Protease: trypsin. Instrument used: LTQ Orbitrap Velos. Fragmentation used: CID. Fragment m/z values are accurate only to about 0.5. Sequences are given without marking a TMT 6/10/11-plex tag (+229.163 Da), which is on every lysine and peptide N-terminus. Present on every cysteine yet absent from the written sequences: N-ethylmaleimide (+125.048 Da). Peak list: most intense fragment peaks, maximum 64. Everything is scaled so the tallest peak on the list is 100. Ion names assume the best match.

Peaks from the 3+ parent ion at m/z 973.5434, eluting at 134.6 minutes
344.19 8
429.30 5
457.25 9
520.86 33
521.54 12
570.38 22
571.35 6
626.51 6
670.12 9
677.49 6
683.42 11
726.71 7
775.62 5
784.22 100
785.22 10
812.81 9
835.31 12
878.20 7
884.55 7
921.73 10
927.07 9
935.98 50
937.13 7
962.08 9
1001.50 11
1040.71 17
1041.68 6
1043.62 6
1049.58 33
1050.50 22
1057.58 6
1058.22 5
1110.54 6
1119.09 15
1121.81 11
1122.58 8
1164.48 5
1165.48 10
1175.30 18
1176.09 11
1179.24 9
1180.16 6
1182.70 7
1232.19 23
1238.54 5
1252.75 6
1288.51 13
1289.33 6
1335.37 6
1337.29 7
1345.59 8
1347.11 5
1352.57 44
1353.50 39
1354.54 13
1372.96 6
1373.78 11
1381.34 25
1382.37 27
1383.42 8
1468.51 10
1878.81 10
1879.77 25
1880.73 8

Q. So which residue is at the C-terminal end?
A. R, that is, arginine.

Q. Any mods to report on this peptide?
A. No reportable modification.

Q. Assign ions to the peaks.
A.
m/z 677.49: y5
m/z 1049.58: y8
m/z 1164.48: y9
m/z 1352.57: y11
m/z 1878.81: y17
m/z 1175.30: y19++
m/z 1288.51: y21++
m/z 344.19: b1
m/z 457.25: b2
m/z 570.38: b3
m/z 683.42: b4
m/z 1040.71: b5
m/z 520.86: b5++
m/z 626.51: b8++
m/z 670.12: b9++
m/z 726.71: b10++
m/z 784.22: b11++
m/z 812.81: b12++
m/z 878.20: b13++
m/z 935.98: b14++
m/z 1001.50: b15++
m/z 1057.58: b16++
m/z 1121.81: b17++
m/z 1372.96: b21++
m/z 429.30: a2
m/z 571.35: b3 isotope
m/z 1041.68: b5 isotope
m/z 1050.50: y8 isotope
m/z 1353.50: y11 isotope

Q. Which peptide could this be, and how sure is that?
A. NLILKPGGSLDGMDMLQNFLQR [secure]

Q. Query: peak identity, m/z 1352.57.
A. m/z 1352.57 is labelled y11, which refers to the last 11 residues (GMDMLQNFLQR), charge 1+.

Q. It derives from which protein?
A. Neurolysin, mitochondrial (Nln, Q91YP2), residues 667 to 688.

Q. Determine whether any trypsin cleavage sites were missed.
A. Missed sites: 0.